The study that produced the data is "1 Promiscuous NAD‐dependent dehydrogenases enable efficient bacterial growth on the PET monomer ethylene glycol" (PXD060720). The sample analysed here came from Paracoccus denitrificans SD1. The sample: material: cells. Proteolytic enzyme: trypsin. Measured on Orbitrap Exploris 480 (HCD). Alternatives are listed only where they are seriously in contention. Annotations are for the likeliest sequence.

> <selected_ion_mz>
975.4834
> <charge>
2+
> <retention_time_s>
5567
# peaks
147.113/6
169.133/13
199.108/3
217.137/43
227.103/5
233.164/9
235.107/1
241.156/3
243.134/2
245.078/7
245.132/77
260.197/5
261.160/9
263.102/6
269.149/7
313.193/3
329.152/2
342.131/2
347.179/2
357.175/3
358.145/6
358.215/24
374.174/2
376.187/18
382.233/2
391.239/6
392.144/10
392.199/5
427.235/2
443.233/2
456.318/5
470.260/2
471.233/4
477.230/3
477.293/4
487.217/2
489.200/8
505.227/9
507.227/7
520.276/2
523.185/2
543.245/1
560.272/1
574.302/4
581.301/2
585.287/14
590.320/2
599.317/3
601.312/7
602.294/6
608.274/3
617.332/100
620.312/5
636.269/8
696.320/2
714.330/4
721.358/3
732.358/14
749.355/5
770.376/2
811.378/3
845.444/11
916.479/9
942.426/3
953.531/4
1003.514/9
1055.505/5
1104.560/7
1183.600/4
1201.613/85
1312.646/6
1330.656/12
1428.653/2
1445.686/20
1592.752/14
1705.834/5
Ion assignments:
y1	147.113
internal-PT	199.108
a2	217.137
internal-EP	227.103
internal-LF-CO	233.164
internal-FD-CO	235.107
internal-DE	245.078
b2	245.132
y2	260.197
internal-LF	261.160
internal-FD	263.102
internal-DEP	342.131
internal-PTSA	357.175
internal-PEM	358.145
b3	358.215
internal-EMI	374.174
internal-LFD	376.187
y3	391.239
internal-FDE	392.144
internal-MLF	392.199
internal-PTSAL	470.260
internal-FDEP	489.200
internal-LFDE	505.227
internal-MLFD	507.227
y4	520.276
internal-PTSALD	585.287
y5-H2O	599.317
y11++	601.312
b5-H2O	602.294
y5	617.332
b5	620.312
a6	721.358
y6	732.358
b6	749.355
y7	845.444
y8	916.479
y9	1003.514
y10	1104.560
y11-H2O	1183.600
y11	1201.613
y12-H2O	1312.646
y12	1330.656
y13-NH3	1428.653
y13	1445.686
y14	1592.752
y15	1705.834
Leading candidate: IMLFDEPTSALDPEMIK (confidence 99%)
Modifications: none
Chemical formula: C87H140N18O28S2
Theoretical neutral mass: 1948.9526 Da
Precursor error: -0.2 ppm
Share of listed intensity explained: 86%
Cleavages seen: 15 of 16
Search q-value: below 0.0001
Protein: L-aspartate ABC transporter ATP-binding protein / L-glutamine ABC transporter ATP-binding protein / L-glutamate ABC transporter ATP-binding protein / L-asparagine ABC transporter ATP-binding protein (Pden_0796, A1B064)
Location: 172-188
Measured neutral mass: 1948.952 Da